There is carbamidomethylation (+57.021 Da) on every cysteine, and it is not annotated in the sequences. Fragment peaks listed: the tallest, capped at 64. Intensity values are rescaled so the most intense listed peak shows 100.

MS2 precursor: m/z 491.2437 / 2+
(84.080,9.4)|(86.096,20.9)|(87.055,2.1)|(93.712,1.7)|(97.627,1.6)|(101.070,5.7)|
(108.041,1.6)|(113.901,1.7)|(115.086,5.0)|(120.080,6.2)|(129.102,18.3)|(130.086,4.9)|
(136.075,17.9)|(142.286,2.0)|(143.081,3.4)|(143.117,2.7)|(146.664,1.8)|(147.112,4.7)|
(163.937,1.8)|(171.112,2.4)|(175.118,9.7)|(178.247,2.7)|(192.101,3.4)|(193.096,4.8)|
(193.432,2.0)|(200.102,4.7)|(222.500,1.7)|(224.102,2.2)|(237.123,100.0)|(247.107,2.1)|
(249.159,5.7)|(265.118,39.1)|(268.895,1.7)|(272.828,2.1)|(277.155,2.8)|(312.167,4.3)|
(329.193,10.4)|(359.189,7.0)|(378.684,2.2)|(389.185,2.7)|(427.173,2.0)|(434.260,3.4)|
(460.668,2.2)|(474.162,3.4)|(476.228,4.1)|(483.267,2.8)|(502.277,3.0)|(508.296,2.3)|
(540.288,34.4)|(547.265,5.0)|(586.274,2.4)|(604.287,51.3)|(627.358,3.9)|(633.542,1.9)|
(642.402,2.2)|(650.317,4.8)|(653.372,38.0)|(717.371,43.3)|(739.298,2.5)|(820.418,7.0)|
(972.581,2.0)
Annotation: 86.096: Imm-L/I, 136.075: Imm-Y, 143.117: int. IG-28, 171.112: int. IG, 175.118: y1, 237.123: a2, 247.107: b2-18, 249.159: int. YI-28, 265.118: b2, 277.155: int. YI, 312.167: y3-17, 329.193: y3, 359.189: y7^2, 389.185: int. IGAM[+15.9949], 476.228: y4, 483.267: y5-64, 540.288: y6-64, 547.265: y5, 604.287: y6, 653.372: y7-64, 717.371: y7
First choice: TYIGAM[+15.9949]PGR (0.99)
PTMs: oxidation on M6
Chemical formula: C42H68N12O13S
Error: -2.1 ppm
Backbone bonds with an ion: 6 of 8
Protein's organism: Prevotella intermedia
Measured neutral mass: 980.473 Da
Residues whose order the peaks leave open: T1-Y2, P7-G8

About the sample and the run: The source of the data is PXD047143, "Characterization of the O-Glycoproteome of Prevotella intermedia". Sample species: Prevotella intermedia ATCC 25611 = DSM 20706. The sample: strain: ATCC 25611. Protease for the digest: trypsin. The peptides were measured on Orbitrap Fusion Lumos.